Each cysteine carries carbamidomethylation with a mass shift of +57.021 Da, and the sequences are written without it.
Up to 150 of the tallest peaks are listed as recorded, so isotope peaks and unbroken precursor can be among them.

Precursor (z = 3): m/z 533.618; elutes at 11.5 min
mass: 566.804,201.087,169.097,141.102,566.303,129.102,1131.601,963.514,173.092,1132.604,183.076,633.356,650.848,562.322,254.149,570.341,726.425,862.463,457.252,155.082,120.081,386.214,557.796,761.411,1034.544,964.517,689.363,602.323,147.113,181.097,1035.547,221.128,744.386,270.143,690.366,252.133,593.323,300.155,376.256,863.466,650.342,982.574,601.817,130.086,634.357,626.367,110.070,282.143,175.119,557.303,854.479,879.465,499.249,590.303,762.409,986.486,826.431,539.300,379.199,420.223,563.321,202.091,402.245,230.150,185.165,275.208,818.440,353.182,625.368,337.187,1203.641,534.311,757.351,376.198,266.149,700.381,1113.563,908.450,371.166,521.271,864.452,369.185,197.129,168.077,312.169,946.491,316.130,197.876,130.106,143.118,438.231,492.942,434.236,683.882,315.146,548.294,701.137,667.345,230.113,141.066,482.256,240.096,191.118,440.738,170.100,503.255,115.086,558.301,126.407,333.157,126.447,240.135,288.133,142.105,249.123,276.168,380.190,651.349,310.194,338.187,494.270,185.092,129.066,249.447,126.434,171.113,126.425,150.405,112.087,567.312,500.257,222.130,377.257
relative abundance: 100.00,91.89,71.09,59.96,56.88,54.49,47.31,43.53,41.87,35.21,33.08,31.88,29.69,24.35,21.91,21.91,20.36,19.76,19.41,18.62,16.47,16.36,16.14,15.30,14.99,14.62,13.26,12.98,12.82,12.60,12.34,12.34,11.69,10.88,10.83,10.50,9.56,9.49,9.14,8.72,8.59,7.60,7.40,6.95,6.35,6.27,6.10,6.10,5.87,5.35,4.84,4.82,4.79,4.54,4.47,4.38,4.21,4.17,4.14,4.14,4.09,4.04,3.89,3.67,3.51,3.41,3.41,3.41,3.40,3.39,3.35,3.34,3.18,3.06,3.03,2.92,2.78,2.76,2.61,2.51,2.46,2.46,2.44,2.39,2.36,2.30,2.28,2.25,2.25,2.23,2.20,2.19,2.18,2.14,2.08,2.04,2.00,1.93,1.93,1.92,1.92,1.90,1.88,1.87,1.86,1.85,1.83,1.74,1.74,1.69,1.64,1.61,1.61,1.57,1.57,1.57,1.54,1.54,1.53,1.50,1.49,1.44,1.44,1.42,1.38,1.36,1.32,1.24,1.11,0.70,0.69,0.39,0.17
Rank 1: EAVPAPATTQAGETKK (confidence 0.99)
Modifications: none | Chemical formula: C68H115N19O25 | Monoisotopic mass: 1597.8312 Da | Bond coverage: 13 of 15 | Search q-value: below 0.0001 | Organism: Sordaria macrospora | Order not fixed by the main ion series: E1-A2, G12-E13
Annotation: 147.113 [y(1) +K] | 275.208 [y(2) +K] | 376.256 [y(3) +T] | 562.322 [y(5) +GE] | 633.356 [y(6) +A] | 761.411 [y(7) +Q] | 862.463 [y(8) +T] | 963.514 [y(9) +T] | 482.256 [y(9)^2+] | 1034.544 [y(10) +A] | 1131.601 [y(11) +P] | 566.303 [y(11)^2+] | 601.817 [y(12)^2+ +A] | 650.342 [y(13)^2+ +P] | 201.087 [b(2) +EA] | 300.155 [b(3) +V] | 129.102 [y(1)-H2O] | 130.086 [y(1)-NH3] | 744.386 [y(7)-NH3] | 946.491 [y(9)-NH3] | 557.303 [y(11)-H2O^2+] | 557.796 [y(11)-NH3^2+] | 183.076 [b(2)-H2O] | 282.143 [b(3)-H2O] | 379.199 [b(4)-H2O] | 173.092 [a(2)] | 129.066 [internal-AG] | 141.102 [internal-PA-CO] | 143.118 [internal-AV-CO] | 169.097 [internal-PA] | 171.113 [internal-AV] | 197.129 [internal-VP] | 230.113 [internal-TQ] | 230.150 [internal-TK] | 240.135 [internal-APA] | 252.133 [internal-PAT-H2O] | 266.149 [internal-PAP] | 270.143 [internal-PAT] | 337.187 [internal-PAPA] | 438.231 [internal-PAPAT] | 499.249 [internal-PATTQ] | 130.106 [y(1)-H2O iso1] | 142.105 [internal-PA-CO iso1] | 170.100 [internal-PA iso1] | 202.091 [b(2) iso1] | 338.187 [internal-PAPA iso1] | 377.257 [y(3) iso1] | 500.257 [internal-PATTQ iso1] | 558.301 [y(11)-NH3^2+ iso1] | 563.321 [y(5) iso1] | 634.357 [y(6) iso1] | 762.409 [y(7) iso1] | 863.466 [y(8) iso1] | 964.517 [y(9) iso1] | 1035.547 [y(10) iso1] | 1132.604 [y(11) iso1]

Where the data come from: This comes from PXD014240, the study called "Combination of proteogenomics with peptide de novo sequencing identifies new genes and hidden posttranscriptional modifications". This sample is of Sordaria macrospora origin. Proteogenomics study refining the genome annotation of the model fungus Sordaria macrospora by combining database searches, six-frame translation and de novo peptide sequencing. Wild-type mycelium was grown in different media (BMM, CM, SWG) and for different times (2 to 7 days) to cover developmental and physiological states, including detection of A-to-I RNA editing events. Sample details: strain: R19027 (wild type); genotype: wild type; genome: PRJNA391581; material: mycelium; time: 7 days; medium: BMM liquid medium; method: trypsin digestion, pH 8. Peptides were produced with trypsin as the protease.